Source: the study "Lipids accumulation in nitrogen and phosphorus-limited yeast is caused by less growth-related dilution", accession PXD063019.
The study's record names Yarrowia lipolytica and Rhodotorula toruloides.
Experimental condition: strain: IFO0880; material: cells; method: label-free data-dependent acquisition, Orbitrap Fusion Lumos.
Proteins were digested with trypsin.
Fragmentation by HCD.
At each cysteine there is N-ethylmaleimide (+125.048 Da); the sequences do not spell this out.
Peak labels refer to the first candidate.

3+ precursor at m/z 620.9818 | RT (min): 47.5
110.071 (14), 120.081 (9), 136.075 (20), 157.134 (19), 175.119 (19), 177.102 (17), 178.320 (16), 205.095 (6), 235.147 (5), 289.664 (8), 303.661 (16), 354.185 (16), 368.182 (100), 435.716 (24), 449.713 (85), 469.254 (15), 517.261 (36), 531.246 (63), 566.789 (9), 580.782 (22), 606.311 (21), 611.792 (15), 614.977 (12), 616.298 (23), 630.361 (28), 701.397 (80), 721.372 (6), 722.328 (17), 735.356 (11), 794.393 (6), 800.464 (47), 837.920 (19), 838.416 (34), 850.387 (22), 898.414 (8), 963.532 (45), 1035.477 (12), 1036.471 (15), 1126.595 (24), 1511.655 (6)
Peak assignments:
m/z 175.12: y1
m/z 630.36: y5
m/z 701.40: y6
m/z 800.46: y7
m/z 963.53: y8
m/z 1126.60: y9
m/z 469.25: b4
m/z 606.31: b5
m/z 303.66: b5^2
m/z 735.36: b6
m/z 368.18: b6^2
m/z 898.41: b7
m/z 449.71: b7^2
m/z 531.25: b8^2
m/z 580.78: b9^2
m/z 616.30: b10^2
m/z 614.98: precursor-18^3
m/z 110.07: H immonium
m/z 136.08: Y immonium
Best hit: RNPTHEYYVAILNDR
Confidence: confident
Chemical formula: C82H125N25O25 | Error: -2.3 ppm | Cleavages seen: 8 of 14